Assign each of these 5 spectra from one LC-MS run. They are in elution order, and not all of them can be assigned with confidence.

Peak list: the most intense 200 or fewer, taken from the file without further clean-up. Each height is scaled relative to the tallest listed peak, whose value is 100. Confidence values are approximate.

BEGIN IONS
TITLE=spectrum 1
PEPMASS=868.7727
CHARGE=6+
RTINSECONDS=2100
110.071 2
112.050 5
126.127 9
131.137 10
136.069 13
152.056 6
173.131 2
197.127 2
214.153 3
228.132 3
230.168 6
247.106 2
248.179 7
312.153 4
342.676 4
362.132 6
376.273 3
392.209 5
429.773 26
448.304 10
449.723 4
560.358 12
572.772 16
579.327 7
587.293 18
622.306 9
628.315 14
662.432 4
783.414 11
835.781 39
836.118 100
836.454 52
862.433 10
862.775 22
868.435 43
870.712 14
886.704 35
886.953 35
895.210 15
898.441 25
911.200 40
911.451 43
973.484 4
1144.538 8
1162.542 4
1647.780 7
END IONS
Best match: (+229.16)-NENPVDYTVQIPPSTTYAITPM(+15.99)K(+229.16)RPM(+15.99)EEDGEEK(+229.16)S(+79.97)PSK(+229.16)
Conf.: unlikely, 30%
Competing matches: (+229.16)-NENPVDYTVQIPPSTTYAIT(+79.97)PM(+15.99)K(+229.16)RPM(+15.99)EEDGEEK(+229.16)SPSK(+229.16) (unlikely, 10%); (+229.16)-NENPVDYT(+79.97)VQIPPSTTYAITPM(+15.99)K(+229.16)RPM(+15.99)EEDGEEK(+229.16)SPSK(+229.16) (unlikely, 5%); (+229.16)-NENPVDYTVQIPPS(+79.97)TTYAITPM(+15.99)K(+229.16)RPM(+15.99)EEDGEEK(+229.16)SPSK(+229.16) (unlikely, 5%); something unlisted (possible, 50%)
The doubt is over which residue is modified.
Peak labels for the leading candidate:
y1	376.27
y3	560.36
b3	587.29
b5	783.41
b6	898.44
b8	1162.54
y12-H3PO4^2+	911.45
b8-H2O	1144.54
int PVD	312.15
whole tag	230.17
reporter	126.13
reporter	131.14

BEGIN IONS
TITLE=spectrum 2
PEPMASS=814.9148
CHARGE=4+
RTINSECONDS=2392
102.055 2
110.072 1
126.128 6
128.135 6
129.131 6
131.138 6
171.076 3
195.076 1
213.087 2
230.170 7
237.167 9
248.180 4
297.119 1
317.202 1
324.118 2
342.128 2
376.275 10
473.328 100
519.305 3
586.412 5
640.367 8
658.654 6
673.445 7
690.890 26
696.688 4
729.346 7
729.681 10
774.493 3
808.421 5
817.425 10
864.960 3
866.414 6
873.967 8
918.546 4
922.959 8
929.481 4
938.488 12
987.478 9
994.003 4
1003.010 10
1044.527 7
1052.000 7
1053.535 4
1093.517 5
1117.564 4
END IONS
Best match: (+229.16)-SFSK(+229.16)EELM(+15.99)SS(+79.97)DLEETAGSTSIPK(+229.16)
Conf.: unlikely, 35%
Competing matches: (+229.16)-SFSK(+229.16)EELM(+15.99)S(+79.97)SDLEETAGSTSIPK(+229.16) (unlikely, 30%); (+229.16)-SFSK(+229.16)EELM(+15.99)SSDLEET(+79.97)AGSTSIPK(+229.16) (unlikely, 20%); something unlisted (unlikely, 15%)
The doubt is over which residue is modified.
Organism: Homo sapiens
Peak labels for the leading candidate:
y1	376.28
y2	473.33
y2^2+	237.17
y3	586.41
y4	673.45
y5	774.49
y7	918.55
b1	317.20
b5^2+	519.31
b7^2+	640.37
imm E	102.06
whole tag	230.17
reporter	126.13
reporter	128.14
reporter	129.13
reporter	131.14

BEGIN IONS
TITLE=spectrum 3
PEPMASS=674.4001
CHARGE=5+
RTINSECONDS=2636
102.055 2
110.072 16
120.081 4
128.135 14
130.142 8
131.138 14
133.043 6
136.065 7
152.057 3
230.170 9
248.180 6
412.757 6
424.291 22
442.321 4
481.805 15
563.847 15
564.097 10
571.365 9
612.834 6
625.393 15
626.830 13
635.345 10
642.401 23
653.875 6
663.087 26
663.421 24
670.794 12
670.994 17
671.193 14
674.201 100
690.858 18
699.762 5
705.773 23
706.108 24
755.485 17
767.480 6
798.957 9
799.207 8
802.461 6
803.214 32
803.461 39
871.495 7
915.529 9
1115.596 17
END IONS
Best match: [+229.1629]-LVEALC[+58.0055]AEHQINLIK[+229.1629]VDDNK[+229.1629]K[+229.1629]
Conf.: probable, 90%
Organism: Homo sapiens
Peak labels:
y3^2+	424.29
y4^2+	481.81
y7^2+	767.48
y10^3+	625.39
y11^3+	663.09
y12^3+	705.77
b2	442.32
b3	571.37
b4	642.40
b5	755.49
precursor-H2O^5+	670.79
precursor-NH3^5+	670.99
imm E	102.06
imm H	110.07
whole tag	230.17
reporter	128.14
reporter	130.14
reporter	131.14
y11^3+ isotope	663.42
precursor-NH3^5+ isotope	671.19
y12^3+ isotope	706.11

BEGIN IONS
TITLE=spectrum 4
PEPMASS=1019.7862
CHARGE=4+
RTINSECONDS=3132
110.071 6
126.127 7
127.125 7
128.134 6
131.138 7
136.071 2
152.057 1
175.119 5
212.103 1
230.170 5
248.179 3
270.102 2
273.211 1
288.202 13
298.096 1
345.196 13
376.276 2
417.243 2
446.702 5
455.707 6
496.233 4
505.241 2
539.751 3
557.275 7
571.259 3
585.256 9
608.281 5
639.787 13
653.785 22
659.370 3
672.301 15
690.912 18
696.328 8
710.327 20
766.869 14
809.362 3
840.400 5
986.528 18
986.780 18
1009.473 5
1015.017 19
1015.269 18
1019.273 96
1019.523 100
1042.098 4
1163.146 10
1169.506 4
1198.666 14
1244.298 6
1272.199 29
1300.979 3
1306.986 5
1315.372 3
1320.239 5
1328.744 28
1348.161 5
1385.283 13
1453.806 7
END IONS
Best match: [+229.1629]-DPDDHTVC[+58.0055]HLLFANQTEK[+229.1629]DILLRPELEELR
Conf.: probable, 90%
Organism: Homo sapiens
Peak labels:
y1	175.12
y2	288.20
y3	417.24
y5	659.37
y11^2+	690.91
y15^2+	1042.10
y17^2+	1163.15
y18^2+	1198.67
y19^2+	1272.20
y20^2+	1328.74
y21^2+	1385.28
y22^2+	1453.81
b1	345.20
b3	557.28
b4	672.30
b5	809.36
b6^2+	455.71
b7	1009.47
b7^2+	505.24
y20-NH3^2+	1320.24
b6-H2O^2+	446.70
b7-H2O^2+	496.23
precursor-H2O^4+	1015.27
imm H	110.07
whole tag	230.17
reporter	126.13
reporter	127.13
reporter	128.13
reporter	131.14

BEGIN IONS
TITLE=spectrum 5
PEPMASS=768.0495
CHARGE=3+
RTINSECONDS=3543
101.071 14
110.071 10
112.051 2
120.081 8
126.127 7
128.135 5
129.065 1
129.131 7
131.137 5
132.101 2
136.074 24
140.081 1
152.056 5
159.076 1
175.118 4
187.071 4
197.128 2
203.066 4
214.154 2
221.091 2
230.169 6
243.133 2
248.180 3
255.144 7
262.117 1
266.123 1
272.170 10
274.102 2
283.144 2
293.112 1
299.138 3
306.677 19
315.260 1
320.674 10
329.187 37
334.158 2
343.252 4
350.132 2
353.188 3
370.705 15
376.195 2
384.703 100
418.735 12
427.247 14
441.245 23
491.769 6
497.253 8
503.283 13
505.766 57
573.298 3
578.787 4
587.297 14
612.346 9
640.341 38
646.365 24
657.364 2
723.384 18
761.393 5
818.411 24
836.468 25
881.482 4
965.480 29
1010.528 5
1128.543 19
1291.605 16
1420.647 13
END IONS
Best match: [+229.1629]-IC[+58.0055]HQIEYYFGDFNLPR
Conf.: probable, 90%
Organism: Homo sapiens
Peak labels:
y1	175.12
y2	272.17
y5	646.37
y6	761.39
y7	818.41
y8	965.48
y9	1128.54
y10	1291.61
y11	1420.65
b1	343.25
y2-NH3	255.14
b6-H2O^2+	497.25
b7-H2O^2+	578.79
a1	315.26
imm Q	101.07
imm H	110.07
imm F	120.08
imm Y	136.07
whole tag	230.17
reporter	126.13
reporter	128.14
reporter	129.13
reporter	131.14

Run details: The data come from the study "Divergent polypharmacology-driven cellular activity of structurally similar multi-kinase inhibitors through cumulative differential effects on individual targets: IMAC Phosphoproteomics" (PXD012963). The biological material was derived from Homo sapiens. The study compares two structurally related multi-kinase inhibitors, foretinib and cabozantinib, in lung cancer cells to explain their different anticancer activity. This dataset holds IMAC phosphoproteomics of H1155 cells treated with either drug or DMSO in duplicate, with all six samples combined in one TMT 6-plex pool and split into fractions. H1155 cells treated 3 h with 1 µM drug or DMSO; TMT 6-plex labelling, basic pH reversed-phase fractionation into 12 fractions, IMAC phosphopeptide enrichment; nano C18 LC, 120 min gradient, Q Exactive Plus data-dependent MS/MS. Sample conditions: strain: NCI-H1155; material: cells; health: lung cancer cell line; dose: 1 µM; time: 3 h; extract: IMAC phosphopeptide enrichment; tmt channels: DMSO vehicle, foretinib, cabozantinib (duplicates each). The digestion used trypsin.